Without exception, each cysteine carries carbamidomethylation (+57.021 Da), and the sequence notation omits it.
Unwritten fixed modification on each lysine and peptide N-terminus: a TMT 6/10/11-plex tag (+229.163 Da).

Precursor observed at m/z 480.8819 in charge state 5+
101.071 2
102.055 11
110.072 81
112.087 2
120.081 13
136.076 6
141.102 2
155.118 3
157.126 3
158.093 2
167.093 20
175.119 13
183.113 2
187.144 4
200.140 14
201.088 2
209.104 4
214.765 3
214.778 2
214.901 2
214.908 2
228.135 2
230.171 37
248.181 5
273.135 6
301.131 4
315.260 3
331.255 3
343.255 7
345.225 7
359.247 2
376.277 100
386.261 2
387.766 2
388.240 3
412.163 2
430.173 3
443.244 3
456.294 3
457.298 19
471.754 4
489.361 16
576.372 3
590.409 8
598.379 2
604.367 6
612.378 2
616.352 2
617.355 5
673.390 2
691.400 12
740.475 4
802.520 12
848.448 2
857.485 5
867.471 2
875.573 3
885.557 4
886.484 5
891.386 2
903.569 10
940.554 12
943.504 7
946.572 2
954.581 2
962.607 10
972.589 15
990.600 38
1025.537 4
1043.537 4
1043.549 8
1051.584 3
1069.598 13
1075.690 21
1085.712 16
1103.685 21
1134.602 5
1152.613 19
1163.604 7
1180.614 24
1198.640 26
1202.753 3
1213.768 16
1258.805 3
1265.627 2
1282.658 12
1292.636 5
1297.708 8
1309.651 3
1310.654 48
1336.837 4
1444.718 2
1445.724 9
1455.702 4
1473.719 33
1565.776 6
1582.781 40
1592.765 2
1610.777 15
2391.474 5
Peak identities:
175.119,y1 +R
740.475,y4 +KHA
940.554,y6 +AE
1069.598,y7 +E
1198.640,y8 +E
1297.708,y9 +V
388.240,b2 +SA
802.520,b4 +GK
903.569,b5 +T
990.600,b6 +S
1103.685,b7 +L
1202.753,b8 +V
158.093,y1-NH3
1051.584,y7-H2O
885.557,b5-H2O
972.589,b6-H2O
875.573,a5
962.607,a6
1075.690,a7
102.055,imm E
110.072,imm H
112.087,imm R-NH3
230.171,cleaved tag
Leading candidate: SAGKTSLVEEAEKHAR (very strong)
Modified residues: only the fixed ones | Error: -0.4 ppm | Share of listed intensity explained: 36% | From protein: Laminin subunit alpha-3 (LAMA3, Q16787) | Location: 2132-2147 | Organism: Homo sapiens | Order not fixed by the main ion series: S1-A2, G3-K4, A11-E12, K13-A15

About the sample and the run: Taxon: Homo sapiens. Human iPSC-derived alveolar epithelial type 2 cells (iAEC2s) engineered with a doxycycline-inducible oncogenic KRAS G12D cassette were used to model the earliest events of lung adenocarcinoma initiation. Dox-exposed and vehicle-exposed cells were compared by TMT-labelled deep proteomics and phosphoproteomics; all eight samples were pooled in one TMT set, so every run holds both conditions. Recorded for this sample: strain: iPSC line with NKX2-1 GFP and SFTPC tdTomato reporters; material: iPSC-derived alveolar epithelial type 2 cells; genotype: doxycycline-inducible KRAS G12D in AAVS1; extract: whole proteome; tmt mix: doxycycline vs vehicle. Digestion: trypsin. Data were collected on Q Exactive HF-X. Peaks come from MaxQuant's processed lists, in which most multiply charged fragments are given as 1+.